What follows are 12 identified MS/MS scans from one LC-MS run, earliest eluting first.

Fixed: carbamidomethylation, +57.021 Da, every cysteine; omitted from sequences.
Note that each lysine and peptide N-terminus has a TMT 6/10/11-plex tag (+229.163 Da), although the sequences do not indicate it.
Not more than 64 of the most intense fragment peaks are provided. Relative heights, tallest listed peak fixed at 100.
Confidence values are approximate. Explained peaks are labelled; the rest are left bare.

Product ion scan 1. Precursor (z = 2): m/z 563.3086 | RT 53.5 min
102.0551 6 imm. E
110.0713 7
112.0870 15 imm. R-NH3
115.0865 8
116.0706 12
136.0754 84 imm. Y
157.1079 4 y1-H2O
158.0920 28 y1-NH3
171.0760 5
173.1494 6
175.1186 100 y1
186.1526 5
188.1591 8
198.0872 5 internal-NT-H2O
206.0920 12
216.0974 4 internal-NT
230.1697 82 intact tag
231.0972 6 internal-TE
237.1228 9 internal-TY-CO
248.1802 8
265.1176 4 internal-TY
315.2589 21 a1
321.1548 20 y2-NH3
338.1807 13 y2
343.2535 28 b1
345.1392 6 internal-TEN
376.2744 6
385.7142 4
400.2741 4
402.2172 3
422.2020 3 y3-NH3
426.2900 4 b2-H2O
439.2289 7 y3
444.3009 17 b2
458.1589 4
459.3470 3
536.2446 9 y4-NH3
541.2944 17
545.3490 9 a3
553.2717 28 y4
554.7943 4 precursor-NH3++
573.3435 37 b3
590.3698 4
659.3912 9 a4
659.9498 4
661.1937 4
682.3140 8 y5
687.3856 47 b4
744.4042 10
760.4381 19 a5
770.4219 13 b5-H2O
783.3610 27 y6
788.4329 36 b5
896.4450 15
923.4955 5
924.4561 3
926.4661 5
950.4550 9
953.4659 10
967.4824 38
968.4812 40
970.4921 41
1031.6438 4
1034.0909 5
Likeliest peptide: LTENTYR, 0.99
Formula: C46[13C]4H81N12[15N]O16
Bonds covered: 6 of 6
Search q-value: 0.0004
Protein's organism: Mus musculus

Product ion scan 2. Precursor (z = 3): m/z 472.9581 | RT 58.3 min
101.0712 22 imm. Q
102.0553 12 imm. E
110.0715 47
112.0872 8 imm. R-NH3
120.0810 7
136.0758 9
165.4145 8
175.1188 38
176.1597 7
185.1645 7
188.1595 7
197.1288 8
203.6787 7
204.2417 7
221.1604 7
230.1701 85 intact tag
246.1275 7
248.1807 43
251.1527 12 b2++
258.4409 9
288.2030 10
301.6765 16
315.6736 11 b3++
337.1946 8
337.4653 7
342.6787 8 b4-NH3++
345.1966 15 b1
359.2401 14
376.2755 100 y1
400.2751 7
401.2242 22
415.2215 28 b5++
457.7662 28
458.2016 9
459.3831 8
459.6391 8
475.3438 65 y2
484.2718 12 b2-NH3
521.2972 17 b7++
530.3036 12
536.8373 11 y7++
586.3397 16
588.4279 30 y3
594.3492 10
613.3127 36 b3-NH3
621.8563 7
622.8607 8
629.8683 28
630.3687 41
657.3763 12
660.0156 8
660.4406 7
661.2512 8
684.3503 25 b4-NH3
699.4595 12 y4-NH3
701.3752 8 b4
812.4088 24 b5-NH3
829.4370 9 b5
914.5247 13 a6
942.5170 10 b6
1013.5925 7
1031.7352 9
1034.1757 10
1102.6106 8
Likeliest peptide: DREAQLVK, 0.99
Formula: C56[13C]8H111N15[15N]2O18
Bonds covered: 7 of 7
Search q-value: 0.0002

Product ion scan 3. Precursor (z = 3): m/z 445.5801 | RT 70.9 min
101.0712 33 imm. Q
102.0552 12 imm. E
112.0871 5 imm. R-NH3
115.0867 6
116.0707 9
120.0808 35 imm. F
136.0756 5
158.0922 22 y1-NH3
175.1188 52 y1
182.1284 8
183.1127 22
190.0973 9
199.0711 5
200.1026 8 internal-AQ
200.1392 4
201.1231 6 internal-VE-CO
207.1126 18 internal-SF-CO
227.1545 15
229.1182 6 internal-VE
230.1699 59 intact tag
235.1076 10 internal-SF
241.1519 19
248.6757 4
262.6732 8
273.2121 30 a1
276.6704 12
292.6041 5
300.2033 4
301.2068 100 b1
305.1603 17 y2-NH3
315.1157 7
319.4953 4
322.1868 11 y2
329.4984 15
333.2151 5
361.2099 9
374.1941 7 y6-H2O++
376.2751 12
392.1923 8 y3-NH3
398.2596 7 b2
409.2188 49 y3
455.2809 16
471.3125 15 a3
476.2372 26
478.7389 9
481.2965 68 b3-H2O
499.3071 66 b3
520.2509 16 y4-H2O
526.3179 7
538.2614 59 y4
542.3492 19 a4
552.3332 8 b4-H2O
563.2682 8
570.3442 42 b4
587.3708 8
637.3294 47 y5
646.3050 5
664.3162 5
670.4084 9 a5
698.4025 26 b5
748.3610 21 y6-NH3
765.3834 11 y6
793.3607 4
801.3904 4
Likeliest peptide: APTAQVESFR, 0.99
Formula: C56[13C]4H96N15[15N]O18
Bonds covered: 9 of 9
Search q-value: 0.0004
Protein's organism: Mus musculus

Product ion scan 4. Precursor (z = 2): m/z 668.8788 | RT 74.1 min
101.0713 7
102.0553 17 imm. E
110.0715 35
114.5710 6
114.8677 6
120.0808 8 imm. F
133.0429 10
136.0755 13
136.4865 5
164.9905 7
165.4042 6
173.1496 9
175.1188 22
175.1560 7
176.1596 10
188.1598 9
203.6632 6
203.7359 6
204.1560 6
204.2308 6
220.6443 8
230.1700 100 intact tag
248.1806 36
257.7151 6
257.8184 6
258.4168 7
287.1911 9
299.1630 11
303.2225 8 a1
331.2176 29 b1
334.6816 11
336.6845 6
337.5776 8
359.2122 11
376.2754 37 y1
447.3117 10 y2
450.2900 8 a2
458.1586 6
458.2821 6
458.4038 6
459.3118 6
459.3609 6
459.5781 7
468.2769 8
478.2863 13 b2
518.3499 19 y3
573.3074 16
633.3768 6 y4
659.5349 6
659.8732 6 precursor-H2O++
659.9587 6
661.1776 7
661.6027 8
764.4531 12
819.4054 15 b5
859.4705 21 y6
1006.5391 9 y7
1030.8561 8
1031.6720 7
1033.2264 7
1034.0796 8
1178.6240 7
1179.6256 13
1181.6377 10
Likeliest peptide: TFPEDAAK, 0.99
Formula: C55[13C]8H99N11[15N]2O18
Bonds covered: 6 of 7
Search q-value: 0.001
Protein's organism: Mus musculus

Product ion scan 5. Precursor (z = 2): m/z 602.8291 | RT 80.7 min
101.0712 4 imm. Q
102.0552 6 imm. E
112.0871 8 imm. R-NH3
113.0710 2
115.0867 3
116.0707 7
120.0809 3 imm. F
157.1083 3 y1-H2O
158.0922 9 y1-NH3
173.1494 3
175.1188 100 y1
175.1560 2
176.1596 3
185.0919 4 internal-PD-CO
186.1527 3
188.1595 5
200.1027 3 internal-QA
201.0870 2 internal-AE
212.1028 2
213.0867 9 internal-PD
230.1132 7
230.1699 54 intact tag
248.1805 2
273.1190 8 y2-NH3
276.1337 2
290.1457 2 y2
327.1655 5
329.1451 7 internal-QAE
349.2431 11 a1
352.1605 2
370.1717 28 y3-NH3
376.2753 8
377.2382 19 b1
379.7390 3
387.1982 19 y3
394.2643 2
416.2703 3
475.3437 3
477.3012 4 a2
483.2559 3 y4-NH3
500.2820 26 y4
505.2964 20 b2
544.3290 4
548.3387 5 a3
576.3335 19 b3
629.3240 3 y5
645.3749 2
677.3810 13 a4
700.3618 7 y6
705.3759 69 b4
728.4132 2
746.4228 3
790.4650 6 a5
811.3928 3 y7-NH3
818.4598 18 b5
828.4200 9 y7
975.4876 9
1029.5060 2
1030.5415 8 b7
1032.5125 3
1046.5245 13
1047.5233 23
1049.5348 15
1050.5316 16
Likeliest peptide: FQAEIPDR, 0.99
Formula: C51[13C]4H86N13[15N]O16
Bonds covered: 7 of 7
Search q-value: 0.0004
Protein's organism: Mus musculus

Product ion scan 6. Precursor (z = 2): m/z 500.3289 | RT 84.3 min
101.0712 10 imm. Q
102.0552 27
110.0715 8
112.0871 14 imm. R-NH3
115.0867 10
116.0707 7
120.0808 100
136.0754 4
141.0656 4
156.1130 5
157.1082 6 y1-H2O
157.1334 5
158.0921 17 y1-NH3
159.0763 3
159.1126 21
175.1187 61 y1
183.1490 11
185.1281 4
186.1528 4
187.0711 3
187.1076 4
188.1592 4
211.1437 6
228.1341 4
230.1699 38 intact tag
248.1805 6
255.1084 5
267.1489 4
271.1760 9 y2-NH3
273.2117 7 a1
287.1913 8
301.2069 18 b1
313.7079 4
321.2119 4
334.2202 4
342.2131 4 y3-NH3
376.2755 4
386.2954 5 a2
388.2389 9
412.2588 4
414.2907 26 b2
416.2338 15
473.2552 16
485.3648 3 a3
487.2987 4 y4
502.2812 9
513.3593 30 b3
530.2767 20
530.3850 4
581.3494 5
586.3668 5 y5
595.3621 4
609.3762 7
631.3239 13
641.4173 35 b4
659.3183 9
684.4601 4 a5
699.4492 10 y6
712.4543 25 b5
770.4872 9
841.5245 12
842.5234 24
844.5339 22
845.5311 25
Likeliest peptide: ALVQALR, 0.99
Formula: C42[13C]4H83N12[15N]O11
Bonds covered: 6 of 6
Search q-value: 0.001
Protein's organism: Mus musculus

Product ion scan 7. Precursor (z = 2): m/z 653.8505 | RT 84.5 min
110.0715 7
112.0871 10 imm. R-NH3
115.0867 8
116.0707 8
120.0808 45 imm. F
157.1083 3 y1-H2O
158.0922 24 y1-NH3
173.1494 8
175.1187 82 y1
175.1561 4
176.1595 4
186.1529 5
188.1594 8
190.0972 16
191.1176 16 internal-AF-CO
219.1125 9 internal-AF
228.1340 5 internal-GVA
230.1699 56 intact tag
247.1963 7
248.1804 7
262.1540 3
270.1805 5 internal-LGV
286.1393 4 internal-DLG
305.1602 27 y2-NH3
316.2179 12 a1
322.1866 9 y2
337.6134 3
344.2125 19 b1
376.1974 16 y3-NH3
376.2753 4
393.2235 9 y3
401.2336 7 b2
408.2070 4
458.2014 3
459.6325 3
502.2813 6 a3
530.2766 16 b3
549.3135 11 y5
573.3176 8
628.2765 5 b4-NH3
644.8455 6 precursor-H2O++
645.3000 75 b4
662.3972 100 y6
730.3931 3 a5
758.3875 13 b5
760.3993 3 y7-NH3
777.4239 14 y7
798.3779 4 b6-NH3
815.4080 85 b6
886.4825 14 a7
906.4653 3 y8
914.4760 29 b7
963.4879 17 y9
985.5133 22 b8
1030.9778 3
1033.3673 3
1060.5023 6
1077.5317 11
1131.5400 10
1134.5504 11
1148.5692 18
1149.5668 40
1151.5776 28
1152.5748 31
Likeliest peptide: NGEDLGVAFR, 0.99
Formula: C54[13C]4H92N15[15N]O18
Bonds covered: 9 of 9
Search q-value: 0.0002
Protein's organism: Mus musculus

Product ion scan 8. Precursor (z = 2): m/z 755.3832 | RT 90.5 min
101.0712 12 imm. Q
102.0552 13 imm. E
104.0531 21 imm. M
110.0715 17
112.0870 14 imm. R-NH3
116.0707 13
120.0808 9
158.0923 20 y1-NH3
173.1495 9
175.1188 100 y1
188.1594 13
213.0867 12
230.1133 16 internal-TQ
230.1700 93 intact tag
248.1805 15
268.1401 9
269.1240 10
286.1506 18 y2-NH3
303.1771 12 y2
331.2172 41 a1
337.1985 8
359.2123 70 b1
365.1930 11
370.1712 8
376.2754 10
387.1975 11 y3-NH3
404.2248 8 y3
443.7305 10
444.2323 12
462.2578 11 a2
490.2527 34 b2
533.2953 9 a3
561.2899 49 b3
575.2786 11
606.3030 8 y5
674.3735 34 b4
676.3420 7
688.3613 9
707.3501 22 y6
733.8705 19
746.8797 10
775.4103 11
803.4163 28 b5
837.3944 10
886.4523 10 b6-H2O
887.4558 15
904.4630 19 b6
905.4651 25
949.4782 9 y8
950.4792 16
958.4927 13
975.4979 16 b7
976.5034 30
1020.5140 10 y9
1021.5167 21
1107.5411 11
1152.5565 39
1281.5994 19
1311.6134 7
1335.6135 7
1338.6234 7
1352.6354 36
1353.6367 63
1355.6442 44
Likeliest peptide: EMALETAMTQR, 0.99
Formula: C59[13C]4H109N16[15N]O21S2
Bonds covered: 10 of 10
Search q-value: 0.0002
Protein's organism: Mus musculus

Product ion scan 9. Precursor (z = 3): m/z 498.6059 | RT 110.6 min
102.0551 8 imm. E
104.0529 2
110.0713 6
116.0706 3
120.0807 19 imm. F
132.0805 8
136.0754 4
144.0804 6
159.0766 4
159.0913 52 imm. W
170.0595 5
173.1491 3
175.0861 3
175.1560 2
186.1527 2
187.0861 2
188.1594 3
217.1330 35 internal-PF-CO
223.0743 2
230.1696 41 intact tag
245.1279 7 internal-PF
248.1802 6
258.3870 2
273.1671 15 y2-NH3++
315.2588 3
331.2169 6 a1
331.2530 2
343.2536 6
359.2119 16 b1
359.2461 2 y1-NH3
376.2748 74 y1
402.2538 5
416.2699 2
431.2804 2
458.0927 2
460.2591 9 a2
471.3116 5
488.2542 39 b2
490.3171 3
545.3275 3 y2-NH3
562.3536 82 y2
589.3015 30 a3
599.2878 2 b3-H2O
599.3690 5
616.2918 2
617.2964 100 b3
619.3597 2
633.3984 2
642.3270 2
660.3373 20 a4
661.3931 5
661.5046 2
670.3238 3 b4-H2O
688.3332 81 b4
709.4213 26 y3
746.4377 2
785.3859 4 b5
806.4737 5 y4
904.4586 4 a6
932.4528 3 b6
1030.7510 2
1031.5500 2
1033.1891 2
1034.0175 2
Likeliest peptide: EEEAPFWK, 0.99
Formula: C65[13C]8H106N12[15N]2O19
Bonds covered: 7 of 7
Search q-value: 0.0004
Protein's organism: Mus musculus

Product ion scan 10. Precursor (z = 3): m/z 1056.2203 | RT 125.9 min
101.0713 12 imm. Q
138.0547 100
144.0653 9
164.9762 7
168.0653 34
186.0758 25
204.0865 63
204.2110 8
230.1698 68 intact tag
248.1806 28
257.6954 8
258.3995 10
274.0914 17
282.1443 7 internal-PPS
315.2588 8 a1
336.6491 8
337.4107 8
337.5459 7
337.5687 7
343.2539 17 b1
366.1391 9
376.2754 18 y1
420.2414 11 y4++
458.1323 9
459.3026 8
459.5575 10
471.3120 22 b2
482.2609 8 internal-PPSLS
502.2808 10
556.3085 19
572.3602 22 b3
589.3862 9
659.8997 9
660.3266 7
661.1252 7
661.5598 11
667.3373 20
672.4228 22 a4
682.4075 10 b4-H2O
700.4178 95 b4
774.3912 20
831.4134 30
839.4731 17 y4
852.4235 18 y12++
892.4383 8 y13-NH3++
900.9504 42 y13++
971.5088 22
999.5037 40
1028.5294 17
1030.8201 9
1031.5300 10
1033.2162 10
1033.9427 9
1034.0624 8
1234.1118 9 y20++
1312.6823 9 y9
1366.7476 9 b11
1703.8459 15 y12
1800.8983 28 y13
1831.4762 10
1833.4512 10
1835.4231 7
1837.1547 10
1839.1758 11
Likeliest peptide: LQTQPPSLSGQPPMYSGTLDCFRK, 0.90
Formula: C134[13C]8H226N34[15N]2O41S2
Bonds covered: 9 of 23
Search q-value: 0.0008
Protein's organism: Mus musculus

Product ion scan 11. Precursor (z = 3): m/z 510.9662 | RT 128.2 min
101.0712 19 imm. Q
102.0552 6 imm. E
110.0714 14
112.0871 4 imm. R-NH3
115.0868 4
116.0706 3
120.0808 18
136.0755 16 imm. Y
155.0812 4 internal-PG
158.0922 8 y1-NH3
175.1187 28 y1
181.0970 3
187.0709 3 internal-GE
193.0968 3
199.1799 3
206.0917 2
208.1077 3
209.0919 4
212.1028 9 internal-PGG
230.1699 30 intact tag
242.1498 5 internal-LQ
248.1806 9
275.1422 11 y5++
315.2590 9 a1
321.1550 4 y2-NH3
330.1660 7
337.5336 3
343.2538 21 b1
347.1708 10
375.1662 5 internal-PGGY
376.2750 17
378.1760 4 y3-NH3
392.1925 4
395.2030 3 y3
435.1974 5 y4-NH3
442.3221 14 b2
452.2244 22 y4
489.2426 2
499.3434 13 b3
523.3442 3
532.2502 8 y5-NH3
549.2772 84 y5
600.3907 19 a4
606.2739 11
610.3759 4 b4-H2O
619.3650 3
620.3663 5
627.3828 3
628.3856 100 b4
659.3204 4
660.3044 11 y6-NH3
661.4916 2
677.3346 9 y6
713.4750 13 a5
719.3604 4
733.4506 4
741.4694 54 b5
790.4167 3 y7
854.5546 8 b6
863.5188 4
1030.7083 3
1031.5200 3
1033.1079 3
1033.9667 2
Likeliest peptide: IVGELLQPGGYR, 0.99
Formula: C67[13C]4H116N17[15N]O19
Bonds covered: 10 of 11
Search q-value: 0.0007
Protein's organism: Mus musculus

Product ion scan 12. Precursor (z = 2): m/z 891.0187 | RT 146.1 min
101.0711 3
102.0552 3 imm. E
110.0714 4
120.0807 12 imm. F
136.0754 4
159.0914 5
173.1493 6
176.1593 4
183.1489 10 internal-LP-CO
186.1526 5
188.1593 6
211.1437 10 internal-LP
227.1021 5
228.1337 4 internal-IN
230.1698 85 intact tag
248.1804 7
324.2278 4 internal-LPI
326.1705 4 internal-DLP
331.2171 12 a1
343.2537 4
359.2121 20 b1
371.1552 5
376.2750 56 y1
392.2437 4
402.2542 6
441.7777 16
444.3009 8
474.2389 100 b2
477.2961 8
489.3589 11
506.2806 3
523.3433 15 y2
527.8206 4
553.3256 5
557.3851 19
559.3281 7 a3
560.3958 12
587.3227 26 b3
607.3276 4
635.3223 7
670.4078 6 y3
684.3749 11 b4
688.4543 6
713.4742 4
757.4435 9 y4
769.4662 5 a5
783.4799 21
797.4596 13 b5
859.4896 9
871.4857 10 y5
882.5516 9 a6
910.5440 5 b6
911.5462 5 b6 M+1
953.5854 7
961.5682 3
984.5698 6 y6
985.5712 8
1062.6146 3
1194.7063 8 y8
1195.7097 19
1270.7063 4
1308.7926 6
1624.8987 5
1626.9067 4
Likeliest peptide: EDLPIINSFFK, 0.99
Formula: C79[13C]8H135N15[15N]2O22
Bonds covered: 10 of 10
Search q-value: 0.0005
Protein's organism: Mus musculus

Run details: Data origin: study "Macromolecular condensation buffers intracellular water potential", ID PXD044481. The origin of the sample is Mus musculus. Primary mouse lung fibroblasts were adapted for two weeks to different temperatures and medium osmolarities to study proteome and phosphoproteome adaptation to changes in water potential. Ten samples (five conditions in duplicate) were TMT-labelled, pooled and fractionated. Digestion was done with trypsin. Fragmentation: HCD; instrument: Q Exactive.